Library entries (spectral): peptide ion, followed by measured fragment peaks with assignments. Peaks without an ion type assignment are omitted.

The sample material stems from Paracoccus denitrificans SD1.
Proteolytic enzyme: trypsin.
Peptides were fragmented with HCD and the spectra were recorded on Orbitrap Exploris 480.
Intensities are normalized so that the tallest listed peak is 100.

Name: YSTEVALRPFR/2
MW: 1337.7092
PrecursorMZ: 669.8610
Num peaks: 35
112.087 14 immonium R-NH3
136.076 97 immonium Y
157.134 4 AL-CO internal
175.119 100 y1
185.129 5 AL internal
203.103 5 TE-CO internal
213.087 10 TE-H2O internal
223.107 29 a2
231.097 20 TE internal
233.092 18 b2-H2O
251.102 31 b2
330.166 12 TEV internal
334.139 32 b3-H2O
380.234 12 y6²⁺
402.214 15 y3-NH3
419.240 67 y3
429.768 83 y7²⁺
463.182 14 b4-H2O
481.196 22 b4
494.290 6 y8²⁺
544.813 25 y9²⁺
558.312 13 y4-NH3
575.341 9 y4
588.330 40 y10²⁺
651.298 5 b6
660.857 66 precursor-H2O²⁺
742.437 71 y6-NH3
759.459 14 y6
841.503 37 y7-NH3
920.486 34 b8
970.546 19 y8-NH3
1071.591 21 y9-NH3
1088.619 4 y9
1158.624 23 y10-NH3
1164.606 32 b10
Probability correct: 99%

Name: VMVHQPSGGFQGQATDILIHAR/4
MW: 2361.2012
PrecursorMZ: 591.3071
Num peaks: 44
175.119 25 y1
186.087 58 QG internal
192.110 9 y3²⁺
203.121 54 a2
217.081 9 TD internal
231.116 20 b2
237.134 20 VH internal
246.156 28 y2
257.124 11 GQA internal
266.125 20 HQ internal
276.134 14 FQ internal
288.118 9 ATD internal
305.195 11 y5²⁺
333.154 16 GFQ internal
361.737 14 y6²⁺
365.192 26 VHQ internal
368.172 5 MVH internal
383.215 95 y3
419.250 12 y7²⁺
439.246 5 a4
447.216 12 b9²⁺
467.244 23 b4
469.778 24 y8²⁺
496.234 12 MVHQ internal
496.298 89 y4
505.294 32 y9²⁺
560.317 15 y10-H2O²⁺
589.321 12 y11-NH3²⁺
595.302 77 b5
597.832 41 y11²⁺
609.382 100 y5
652.851 17 y12-H2O²⁺
653.351 46 y12-NH3²⁺
722.463 52 y6
836.407 12 b8
837.495 63 y7
876.397 8 b9-NH3
884.458 11 y17²⁺
893.427 79 b9
938.546 68 y8
1009.580 59 y9
1040.502 32 b10
1137.643 9 y10
1194.659 19 y11
Probability correct: 99%

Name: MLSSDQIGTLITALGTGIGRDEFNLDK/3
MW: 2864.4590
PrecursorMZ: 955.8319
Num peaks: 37
201.123 17 LS internal
217.137 78 a2
244.093 8 DQ internal
245.132 33 b2
254.150 6 IGT-H2O internal
262.140 8 y2
272.160 27 IGT internal
331.124 7 SDQ internal
332.164 11 b3
418.157 14 SSDQ internal
534.222 7 b5
644.272 5 b6-H2O
662.283 12 b6
711.353 5 y13²⁺
765.374 7 y6
775.367 8 b7
803.419 10 y15²⁺
853.938 13 y16²⁺
910.479 24 y17²⁺
967.023 11 y18²⁺
1017.535 21 y19²⁺
1037.049 10 y20-H2O²⁺
1046.059 100 y20²⁺
1102.600 30 y21²⁺
1158.119 10 y22-NH3²⁺
1166.628 15 y22²⁺
1224.139 8 y23²⁺
1224.644 16 y23²⁺ M+1
1263.635 8 y11
1267.668 13 y24²⁺
1268.160 25 y24²⁺ M+1
1302.670 12 b25²⁺
1311.182 34 y25²⁺
1421.695 18 y13
1534.788 7 y14
1605.814 7 y15
1706.858 16 y16
Probability correct: 90%

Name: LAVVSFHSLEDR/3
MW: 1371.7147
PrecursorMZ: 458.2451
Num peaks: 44
110.072 34 immonium H
120.081 23 immonium F
143.118 33 AV-CO internal
157.134 100 a2
158.092 3 y1-NH3
159.113 6 VS-CO internal
171.113 33 AV internal
171.149 57 VV-CO internal
175.119 45 y1
185.128 90 b2
187.108 9 VS internal
199.144 27 VV internal
225.098 5 HS internal
257.139 5 FH-CO internal
268.167 7 VVS-H2O internal
270.180 7 AVV internal
284.197 10 b3
285.134 8 FH internal
286.176 11 VVS internal
290.145 27 y2
354.156 5 SFH-H2O internal
357.213 5 AVVS internal
369.680 17 y6-H2O²⁺
372.167 11 SFH internal
378.685 78 y6²⁺
419.189 10 y3
443.210 6 y7-H2O²⁺
452.219 25 y7²⁺
471.236 6 VSFH internal
486.729 14 y8-H2O²⁺
495.735 76 y8²⁺
532.273 17 y4
536.262 13 y9-H2O²⁺
545.270 74 y9²⁺
585.795 6 y10-H2O²⁺
594.803 50 y10²⁺
619.304 86 y5
630.321 32 y11²⁺
738.354 4 y6-H2O
739.338 3 y6-NH3
756.362 60 y6
903.431 24 y7
990.463 72 y8
1089.529 17 y9
Probability correct: 99%

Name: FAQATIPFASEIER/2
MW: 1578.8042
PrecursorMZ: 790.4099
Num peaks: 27
120.081 7 immonium F
175.119 6 y1
191.118 4 a2
200.103 7 AQ internal
219.113 6 b2
271.139 2 AQA internal
283.140 6 QAT-H2O internal
301.150 2 QAT internal
347.171 14 b3
390.211 1 a4
417.245 1 y3
418.207 4 b4
474.745 3 y8²⁺
501.245 11 b5-H2O
519.257 5 b5
614.330 8 b6-H2O
632.343 2 b6
633.323 2 y5
672.351 2 y12-H2O²⁺
704.356 2 y6
851.428 2 y7
931.458 3 y8-NH3
948.478 100 y8
1061.562 12 y9
1162.609 16 y10
1233.646 12 y11
1361.704 1 y12
Probability correct: 99%

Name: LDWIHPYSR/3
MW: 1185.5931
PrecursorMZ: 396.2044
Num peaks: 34
86.097 100 immonium L/I
110.072 44 immonium H
112.087 2 immonium R-NH3
136.076 4 immonium Y
159.092 11 immonium W
175.119 9 y1
201.123 11 a2
223.156 3 IH-CO internal
229.118 6 b2
235.119 2 HP internal
245.127 4 y2-NH3
251.150 7 IH internal
261.637 10 y4²⁺
262.148 2 y2
274.118 13 DW-CO internal
302.113 21 DW internal
321.161 5 y5-H2O²⁺
330.166 33 y5²⁺
386.710 5 y6²⁺
415.198 3 b3
425.214 6 y3
437.230 6 WIH internal
471.234 7 y7-NH3²⁺
479.748 7 y7²⁺
504.255 2 y4-H2O
505.243 3 y4-NH3
522.267 72 y4
528.253 2 y8-H2O²⁺
537.263 12 y8²⁺
552.255 4 DWIH internal
641.312 2 y5-H2O
642.303 2 y5-NH3
659.325 31 y5
772.408 10 y6
Probability correct: 99%